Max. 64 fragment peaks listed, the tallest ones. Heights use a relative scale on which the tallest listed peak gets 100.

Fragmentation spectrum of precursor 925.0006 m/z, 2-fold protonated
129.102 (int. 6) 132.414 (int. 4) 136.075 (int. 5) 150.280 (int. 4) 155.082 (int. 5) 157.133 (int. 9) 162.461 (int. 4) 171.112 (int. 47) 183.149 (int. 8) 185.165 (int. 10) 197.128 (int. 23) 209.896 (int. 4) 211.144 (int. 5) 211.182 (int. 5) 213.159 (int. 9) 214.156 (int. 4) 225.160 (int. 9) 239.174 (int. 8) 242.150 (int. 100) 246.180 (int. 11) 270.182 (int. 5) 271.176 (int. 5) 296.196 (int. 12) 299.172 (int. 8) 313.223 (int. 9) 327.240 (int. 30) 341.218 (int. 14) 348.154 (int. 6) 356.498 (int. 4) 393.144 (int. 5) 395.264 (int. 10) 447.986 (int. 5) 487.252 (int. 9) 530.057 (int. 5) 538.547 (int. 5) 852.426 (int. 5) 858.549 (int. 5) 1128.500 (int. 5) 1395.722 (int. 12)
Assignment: LGAIVGPLFEAFMEGAVK (0.90)
Error: +0.6 ppm
Cleavages seen: 4 of 17
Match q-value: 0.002
Protein: acetate--CoA ligase (BG04_1802, A0A0B6AQG1)
Position in protein: 121-138
Species: Priestia megaterium
Measured neutral mass: 1847.987 Da
Annotation:
129.102 y1-H2O+
155.082 internal GP
171.112 b2+
183.149 internal PL-CO
185.165 internal IV-CO
211.144 internal PL
213.159 internal IV
214.156 a3+
242.150 b3+
246.180 y2+
270.182 internal IVG
341.218 internal GAIV
348.154 internal FEA
487.252 internal PLFE
852.426 y8+

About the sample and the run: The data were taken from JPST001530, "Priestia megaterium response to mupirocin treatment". In terms of species, the sample is from Priestia megaterium NBRC 15308 = ATCC 14581. Sample conditions: strain: NBRC 15308 (ATCC 14581). The digesting enzyme was trypsin. These spectra were measured on Q Exactive.